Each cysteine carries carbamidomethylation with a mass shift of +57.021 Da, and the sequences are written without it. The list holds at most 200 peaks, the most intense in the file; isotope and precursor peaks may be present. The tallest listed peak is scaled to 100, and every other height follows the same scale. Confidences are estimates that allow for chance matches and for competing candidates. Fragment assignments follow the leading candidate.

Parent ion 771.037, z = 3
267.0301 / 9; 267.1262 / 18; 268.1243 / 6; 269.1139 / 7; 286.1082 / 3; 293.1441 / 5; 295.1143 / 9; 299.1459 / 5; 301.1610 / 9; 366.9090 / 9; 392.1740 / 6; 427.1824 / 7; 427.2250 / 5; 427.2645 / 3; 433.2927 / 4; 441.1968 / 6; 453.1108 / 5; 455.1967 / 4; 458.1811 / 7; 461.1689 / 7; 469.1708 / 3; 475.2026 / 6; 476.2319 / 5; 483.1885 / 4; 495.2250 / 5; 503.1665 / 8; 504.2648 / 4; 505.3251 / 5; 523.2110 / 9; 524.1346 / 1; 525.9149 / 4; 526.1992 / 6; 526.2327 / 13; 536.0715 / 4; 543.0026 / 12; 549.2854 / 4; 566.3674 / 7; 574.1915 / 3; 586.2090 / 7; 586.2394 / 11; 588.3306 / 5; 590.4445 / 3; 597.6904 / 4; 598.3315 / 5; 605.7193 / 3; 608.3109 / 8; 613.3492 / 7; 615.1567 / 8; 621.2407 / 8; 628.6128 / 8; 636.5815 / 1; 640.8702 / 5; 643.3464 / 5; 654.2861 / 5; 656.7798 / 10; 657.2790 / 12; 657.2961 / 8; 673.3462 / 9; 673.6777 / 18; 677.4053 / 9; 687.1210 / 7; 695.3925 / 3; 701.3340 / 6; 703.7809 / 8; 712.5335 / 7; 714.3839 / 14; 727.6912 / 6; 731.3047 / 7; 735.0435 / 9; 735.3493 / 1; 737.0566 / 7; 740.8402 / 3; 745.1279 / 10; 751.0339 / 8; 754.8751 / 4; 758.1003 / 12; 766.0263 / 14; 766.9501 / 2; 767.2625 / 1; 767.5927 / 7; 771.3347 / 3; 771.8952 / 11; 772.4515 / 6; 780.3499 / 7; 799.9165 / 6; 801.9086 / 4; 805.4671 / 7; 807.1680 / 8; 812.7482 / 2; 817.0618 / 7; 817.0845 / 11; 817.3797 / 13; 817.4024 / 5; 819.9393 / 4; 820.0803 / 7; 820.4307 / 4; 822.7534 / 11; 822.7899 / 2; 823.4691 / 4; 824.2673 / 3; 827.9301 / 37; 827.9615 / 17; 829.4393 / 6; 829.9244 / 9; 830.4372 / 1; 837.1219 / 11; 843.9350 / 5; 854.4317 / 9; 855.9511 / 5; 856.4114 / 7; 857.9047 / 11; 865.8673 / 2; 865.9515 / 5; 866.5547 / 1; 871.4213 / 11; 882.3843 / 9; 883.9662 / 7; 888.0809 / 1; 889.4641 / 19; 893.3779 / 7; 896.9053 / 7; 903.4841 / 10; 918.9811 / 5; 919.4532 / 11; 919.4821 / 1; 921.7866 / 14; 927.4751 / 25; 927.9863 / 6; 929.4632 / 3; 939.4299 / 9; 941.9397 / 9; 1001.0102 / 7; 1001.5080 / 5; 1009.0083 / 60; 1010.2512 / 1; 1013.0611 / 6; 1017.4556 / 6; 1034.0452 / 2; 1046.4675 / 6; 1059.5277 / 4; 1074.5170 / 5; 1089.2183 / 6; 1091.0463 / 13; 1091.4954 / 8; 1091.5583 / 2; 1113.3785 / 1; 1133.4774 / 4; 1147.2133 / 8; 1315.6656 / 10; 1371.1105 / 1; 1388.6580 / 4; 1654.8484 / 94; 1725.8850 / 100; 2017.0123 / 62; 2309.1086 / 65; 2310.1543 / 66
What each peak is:
505.3251: y4
1654.8484: y15
827.9301: y15(2+)
1725.8850: y16 +A
927.4751: y17(2+) +Q
2017.0123: y18 +Y
1009.0083: y18(2+)
295.1143: b2 +MY
458.1811: b3 +Y
586.2394: b4 +Q
657.2790: b5 +A
455.1967: internal YYQ
526.2327: internal YYQA
Leading candidate: MYYQAPSEFGFGKNGEMVKK
Posterior probability: 60%
Not ruled out: other (confidence 40%)
Measured neutral mass: 2310.089 Da

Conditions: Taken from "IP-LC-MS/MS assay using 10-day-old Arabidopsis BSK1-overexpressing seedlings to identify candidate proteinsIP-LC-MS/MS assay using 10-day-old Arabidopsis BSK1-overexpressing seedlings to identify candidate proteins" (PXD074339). The sample was sourced from Arabidopsis thaliana. Experimental condition: material: seedlings; time: 10 days; extract: anti-GFP immunoprecipitation. Digestion: trypsin. The instrument in this experiment was timsTOF Pro; ions were fragmented by CID.